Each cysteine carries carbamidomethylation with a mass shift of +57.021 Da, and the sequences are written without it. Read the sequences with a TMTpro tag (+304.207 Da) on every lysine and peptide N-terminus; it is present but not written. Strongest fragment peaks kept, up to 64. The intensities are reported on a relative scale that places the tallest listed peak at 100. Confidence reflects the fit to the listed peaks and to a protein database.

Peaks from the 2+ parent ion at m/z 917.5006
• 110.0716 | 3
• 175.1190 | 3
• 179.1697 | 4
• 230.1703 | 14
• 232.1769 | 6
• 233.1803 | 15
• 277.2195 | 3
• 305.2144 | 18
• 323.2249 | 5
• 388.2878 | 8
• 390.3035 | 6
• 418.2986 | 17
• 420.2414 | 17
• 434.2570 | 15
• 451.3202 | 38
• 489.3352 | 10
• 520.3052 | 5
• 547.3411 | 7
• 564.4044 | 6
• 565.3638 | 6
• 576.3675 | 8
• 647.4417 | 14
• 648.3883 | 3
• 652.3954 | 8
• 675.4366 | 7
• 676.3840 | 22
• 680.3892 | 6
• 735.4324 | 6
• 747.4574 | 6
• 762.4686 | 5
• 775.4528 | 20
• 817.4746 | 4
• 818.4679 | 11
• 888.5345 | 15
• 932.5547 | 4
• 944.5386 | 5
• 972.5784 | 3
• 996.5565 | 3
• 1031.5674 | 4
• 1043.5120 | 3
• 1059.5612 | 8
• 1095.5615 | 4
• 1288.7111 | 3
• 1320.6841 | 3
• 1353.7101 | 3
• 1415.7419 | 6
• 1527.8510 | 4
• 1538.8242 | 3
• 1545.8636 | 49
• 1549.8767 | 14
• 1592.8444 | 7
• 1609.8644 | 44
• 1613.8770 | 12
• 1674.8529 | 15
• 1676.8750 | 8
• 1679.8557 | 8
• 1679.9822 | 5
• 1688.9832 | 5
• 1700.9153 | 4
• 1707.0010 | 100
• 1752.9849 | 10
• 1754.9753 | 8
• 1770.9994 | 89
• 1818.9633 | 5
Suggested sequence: ELEVLM[Oxidation]M[Oxidation]SNK (confidence 99%)
PTMs: oxidation on M6 and oxidation on M7; Molecular formula: C66[13C]14H138N14[15N]4O25S2; Bonds covered: 8 of 9; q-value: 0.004; Source protein: 60S ribosomal protein L32 (RPL32, A0A9F2QW28); Precursor neutral mass: 1832.987 Da
Annotated peaks: [(305.2144, "cleaved tag"), (434.2570, "b1"), (451.3202, "y1"), (547.3411, "b2"), (565.3638, "y2"), (648.3883, "a3"), (652.3954, "y3"), (676.3840, "b3"), (735.4324, "y4-CH4SO"), (747.4574, "a4"), (775.4528, "b4"), (888.5345, "b5")]

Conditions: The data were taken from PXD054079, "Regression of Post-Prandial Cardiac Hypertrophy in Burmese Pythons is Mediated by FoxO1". This one is from Python bivittatus. The sample: material: heart ventricle tissue; mixed: pooled feeding timepoints (TMT multiplex). Protease used: trypsin. Data acquired on Q Exactive HF-X. The peak lists were processed by MaxQuant, which moves fragments of known charge to their 1+ m/z.